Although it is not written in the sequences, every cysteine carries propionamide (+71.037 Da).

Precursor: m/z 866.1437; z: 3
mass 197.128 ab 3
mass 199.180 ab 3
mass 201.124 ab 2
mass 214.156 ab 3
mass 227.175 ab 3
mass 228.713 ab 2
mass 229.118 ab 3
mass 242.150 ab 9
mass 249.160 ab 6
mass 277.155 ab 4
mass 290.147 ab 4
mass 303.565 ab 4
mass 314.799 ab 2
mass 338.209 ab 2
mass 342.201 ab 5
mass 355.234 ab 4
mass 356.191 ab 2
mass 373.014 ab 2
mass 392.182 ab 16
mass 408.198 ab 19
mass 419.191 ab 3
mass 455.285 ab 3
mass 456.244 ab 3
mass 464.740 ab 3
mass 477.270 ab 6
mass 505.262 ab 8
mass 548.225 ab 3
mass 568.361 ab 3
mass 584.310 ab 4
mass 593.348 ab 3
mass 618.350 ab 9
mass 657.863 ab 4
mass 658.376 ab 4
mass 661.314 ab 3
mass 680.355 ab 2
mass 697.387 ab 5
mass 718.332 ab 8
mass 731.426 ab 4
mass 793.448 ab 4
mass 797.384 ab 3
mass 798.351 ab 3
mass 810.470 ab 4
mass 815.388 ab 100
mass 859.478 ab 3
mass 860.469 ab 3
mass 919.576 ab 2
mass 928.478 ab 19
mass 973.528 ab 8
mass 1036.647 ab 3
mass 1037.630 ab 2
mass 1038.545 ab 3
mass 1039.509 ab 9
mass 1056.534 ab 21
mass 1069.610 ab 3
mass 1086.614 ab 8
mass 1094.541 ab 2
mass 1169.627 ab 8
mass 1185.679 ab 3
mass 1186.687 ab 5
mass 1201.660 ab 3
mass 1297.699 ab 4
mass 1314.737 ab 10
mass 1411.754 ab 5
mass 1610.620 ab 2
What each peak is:
ion	m/z
y2	290.147
y3	419.191
y4	548.225
y5	661.314
y6	718.332
y7	815.388
y7 2+	408.198
y8	928.478
y8 2+	464.740
y9	1056.534
y10	1169.627
y12	1411.754
b2	277.155
b3	392.182
b4	505.262
b5	618.350
b6	731.426
b7	859.478
b8	973.528
b9	1086.614
b10	1185.679
b11	1314.737
y7-H2O	797.384
y7-NH3	798.351
y9-NH3	1039.509
b9-NH3	1069.610
b11-NH3	1297.699
a2	249.160
a4	477.270
precursor-NH3 3+	860.469
int. II-CO	199.180
int. DI-CO	201.124
int. LQ-CO	214.156
int. II	227.175
int. DI	229.118
int. LQ	242.150
int. DII	342.201
int. ILQ	355.234
int. LQN	356.191
int. DIIL	455.285
int. NLVE	456.244
b10 M+1	1186.687
Best candidate: LYDIILQNLVELLQLPGLEEDR
Estimated confidence: 0.99
Chemical formula: C118H194N28O37; Mass error: -2.6 ppm; Matched intensity: 84%; Species: Bos taurus; Precursor neutral mass: 2595.409 Da

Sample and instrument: Organism(s): Bos taurus. Conditions of this sample: strain: German Holstein; material: kidney cortex and medulla; medium: total mixed ration, 15% crude protein. Cleavage enzyme: trypsin. MS instrument: Q Exactive HF.